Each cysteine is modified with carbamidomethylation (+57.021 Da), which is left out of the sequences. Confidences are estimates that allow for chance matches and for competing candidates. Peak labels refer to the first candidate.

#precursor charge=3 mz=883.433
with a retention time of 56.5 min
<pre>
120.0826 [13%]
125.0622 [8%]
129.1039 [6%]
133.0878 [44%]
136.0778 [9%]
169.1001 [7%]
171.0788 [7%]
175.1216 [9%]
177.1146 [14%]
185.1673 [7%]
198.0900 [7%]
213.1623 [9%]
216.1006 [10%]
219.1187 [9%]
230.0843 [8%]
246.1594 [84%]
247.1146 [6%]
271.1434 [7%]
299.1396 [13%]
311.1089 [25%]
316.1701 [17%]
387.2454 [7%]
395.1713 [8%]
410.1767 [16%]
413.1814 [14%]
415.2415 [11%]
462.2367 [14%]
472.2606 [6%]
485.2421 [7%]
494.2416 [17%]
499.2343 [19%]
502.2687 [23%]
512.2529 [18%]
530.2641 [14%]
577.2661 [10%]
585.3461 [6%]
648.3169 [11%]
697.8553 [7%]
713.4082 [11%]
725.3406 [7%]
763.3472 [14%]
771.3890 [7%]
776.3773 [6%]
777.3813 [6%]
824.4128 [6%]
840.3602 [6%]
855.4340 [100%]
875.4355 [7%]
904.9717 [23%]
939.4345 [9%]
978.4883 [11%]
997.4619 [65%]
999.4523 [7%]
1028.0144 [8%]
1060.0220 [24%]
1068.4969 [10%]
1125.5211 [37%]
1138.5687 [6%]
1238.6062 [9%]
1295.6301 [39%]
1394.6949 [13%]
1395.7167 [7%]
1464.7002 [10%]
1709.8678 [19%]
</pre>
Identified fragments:
- y1, 175.1216
- y2, 246.1594
- y4, 462.2367
- y5, 577.2661
- y6, 763.3472
- y8, 997.4619
- y8^2+, 499.2343
- y9, 1068.4969
- y10, 1125.5211
- y11, 1238.6062
- y12, 1295.6301
- y12^2+, 648.3169
- y13, 1394.6949
- y13^2+, 697.8553
- y14^2+, 771.3890
- y16, 1709.8678
- y16^2+, 855.4340
- y17^2+, 904.9717
- y18^2+, 978.4883
- y19^2+, 1060.0220
- b3, 216.1006
- b7, 530.2641
- b9, 840.3602
- b10, 939.4345
- y19-CH4SO^2+, 1028.0144
- b3-H2O, 198.0900
- b4-H2O, 299.1396
- b6-H2O, 413.1814
- b7-H2O, 512.2529
- b10-CH4SO, 875.4355
- a7, 502.2687
- int(PA), 169.1001
- int(M[+15.9949]V-CO), 219.1187
- int(M[+15.9949]V), 247.1146
- int(YM[+15.9949]), 311.1089
- int(PAF), 316.1701
- int(VYM[+15.9949]), 410.1767
- int(VPAF), 415.2415
- int(PAFVG), 472.2606
- int(PAFVGL), 585.3461
- F immonium, 120.0826
- Y immonium, 136.0778
Putative IDs:
1) AGSTGGVYM[+15.9949]VPAFVGLGAPHWDTDAR [0.99]
Modified residues: oxidation on M9
Chemical formula: C118H174N32O36S
Theoretical neutral mass: 2647.2489 Da
Matched intensity: 78%
Bonds covered: 17 of 25
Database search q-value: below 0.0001
Organism: Carnobacterium divergens
Order taken from the database: A1-S3, T4-V7, P11-A12, P19-H20, T23-D24

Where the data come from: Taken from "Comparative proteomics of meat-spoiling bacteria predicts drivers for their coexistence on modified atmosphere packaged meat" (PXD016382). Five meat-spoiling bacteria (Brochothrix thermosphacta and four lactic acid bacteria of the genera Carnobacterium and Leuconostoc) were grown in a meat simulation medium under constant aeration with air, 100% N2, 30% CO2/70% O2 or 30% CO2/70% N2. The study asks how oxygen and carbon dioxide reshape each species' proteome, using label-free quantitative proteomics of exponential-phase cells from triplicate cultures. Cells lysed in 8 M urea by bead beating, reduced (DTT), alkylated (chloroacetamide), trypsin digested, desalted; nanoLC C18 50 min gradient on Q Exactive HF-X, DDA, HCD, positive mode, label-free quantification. Sample conditions: material: bacterial cells; medium: meat simulation medium; time: exponential growth phase. Proteins were proteolysed with trypsin. How were the spectra acquired? On Q Exactive HF-X, using HCD.